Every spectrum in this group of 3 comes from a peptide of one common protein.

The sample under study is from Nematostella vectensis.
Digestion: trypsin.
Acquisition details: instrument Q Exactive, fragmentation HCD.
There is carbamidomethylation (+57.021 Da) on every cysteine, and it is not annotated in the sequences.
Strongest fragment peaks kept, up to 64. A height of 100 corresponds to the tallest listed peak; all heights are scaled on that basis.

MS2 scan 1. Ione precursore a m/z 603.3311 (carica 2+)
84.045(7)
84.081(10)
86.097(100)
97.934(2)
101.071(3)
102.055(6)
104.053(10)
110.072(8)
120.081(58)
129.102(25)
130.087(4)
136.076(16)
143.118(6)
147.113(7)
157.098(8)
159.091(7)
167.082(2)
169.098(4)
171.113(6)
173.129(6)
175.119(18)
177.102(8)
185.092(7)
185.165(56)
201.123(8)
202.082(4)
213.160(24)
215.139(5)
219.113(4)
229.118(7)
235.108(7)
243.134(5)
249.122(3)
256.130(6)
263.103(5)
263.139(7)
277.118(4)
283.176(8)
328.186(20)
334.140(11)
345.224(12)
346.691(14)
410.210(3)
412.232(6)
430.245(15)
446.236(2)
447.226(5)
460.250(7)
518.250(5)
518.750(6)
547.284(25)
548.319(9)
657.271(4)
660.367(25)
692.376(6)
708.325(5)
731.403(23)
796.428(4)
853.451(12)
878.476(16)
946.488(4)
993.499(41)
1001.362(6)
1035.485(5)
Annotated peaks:
86.097 imm L/I
120.081 imm F
185.165 a2
993.499 y9
547.284 y5
660.367 y6
213.160 b2
731.403 y7
328.186 b3
175.119 y1
878.476 y8
345.224 y3
334.140 internal-DFA
201.123 internal-IS
460.250 y4
235.108 internal-DF-CO
229.118 internal-LD
173.129 internal-IS-CO
143.118 internal-AV-CO
171.113 internal-AV
447.226 internal-LDFA
263.103 internal-DF
219.113 internal-FA
Call: VLDFAISDAVR
Estimated probability: 99%

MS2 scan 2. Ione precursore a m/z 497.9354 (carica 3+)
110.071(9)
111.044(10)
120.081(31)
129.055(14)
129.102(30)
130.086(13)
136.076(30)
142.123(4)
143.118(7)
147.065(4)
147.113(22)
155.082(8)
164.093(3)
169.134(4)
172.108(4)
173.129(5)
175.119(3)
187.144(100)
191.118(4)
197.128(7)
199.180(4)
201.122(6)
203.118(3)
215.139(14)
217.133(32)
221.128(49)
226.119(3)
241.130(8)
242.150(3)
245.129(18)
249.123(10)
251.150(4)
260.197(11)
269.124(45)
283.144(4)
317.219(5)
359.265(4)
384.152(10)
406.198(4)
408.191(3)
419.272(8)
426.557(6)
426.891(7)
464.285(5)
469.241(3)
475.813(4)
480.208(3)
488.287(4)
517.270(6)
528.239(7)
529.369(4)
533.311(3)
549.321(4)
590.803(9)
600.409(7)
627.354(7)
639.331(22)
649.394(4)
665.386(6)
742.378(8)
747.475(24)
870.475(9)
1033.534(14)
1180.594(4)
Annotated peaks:
187.144 a2
217.133 internal-PF-CO
120.081 imm F
136.076 imm Y
129.102 y1-H2O
639.331 y10++
147.113 y1
245.129 internal-PF
1033.534 y8
215.139 b2
130.086 y1-NH3
260.197 y2
590.803 y9++
870.475 y7
742.378 y6
197.128 b2-H2O
426.891 y10+++ iso1
627.354 y5
517.270 y8++
426.557 y10+++
317.219 y3
464.285 y4
1180.594 y9
408.191 internal-PFY
Call: TLPFYKDYFGIK
Estimated probability: 99%

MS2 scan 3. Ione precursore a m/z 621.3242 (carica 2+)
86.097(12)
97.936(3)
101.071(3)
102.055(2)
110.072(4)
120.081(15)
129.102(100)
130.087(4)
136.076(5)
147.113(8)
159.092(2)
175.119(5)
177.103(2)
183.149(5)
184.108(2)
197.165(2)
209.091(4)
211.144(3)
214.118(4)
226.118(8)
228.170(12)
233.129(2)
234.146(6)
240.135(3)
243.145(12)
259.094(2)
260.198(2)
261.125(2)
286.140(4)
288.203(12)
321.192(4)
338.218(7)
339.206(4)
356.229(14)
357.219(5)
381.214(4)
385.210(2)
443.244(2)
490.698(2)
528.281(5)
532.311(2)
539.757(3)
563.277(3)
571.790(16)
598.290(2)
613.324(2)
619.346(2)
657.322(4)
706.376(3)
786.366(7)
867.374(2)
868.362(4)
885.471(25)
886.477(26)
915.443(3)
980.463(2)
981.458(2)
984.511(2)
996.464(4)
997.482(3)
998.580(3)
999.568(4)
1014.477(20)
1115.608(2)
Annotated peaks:
129.102 y1-H2O
1014.477 y8
571.790 y9++
120.081 imm F
228.170 b2
147.113 y1
786.366 y6
234.146 y2
528.281 y4
381.214 y3
339.206 b3-H2O
130.087 y1-NH3
657.322 y5
996.464 y8-H2O
563.277 y9-NH3++
211.144 b2-NH3
539.757 b9-NH3++
102.055 imm E
Call: VKEVEEFFSK
Estimated probability: 99%

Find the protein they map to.
Aminopeptidase (NEMVEDRAFT_v1g240852, A7RUV9).

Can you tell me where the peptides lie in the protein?
TLPFYKDYFGIK (243-254), VLDFAISDAVR (746-756), VKEVEEFFSK (815-824).

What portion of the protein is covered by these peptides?
Coverage by residue: 33 of 864 (4%).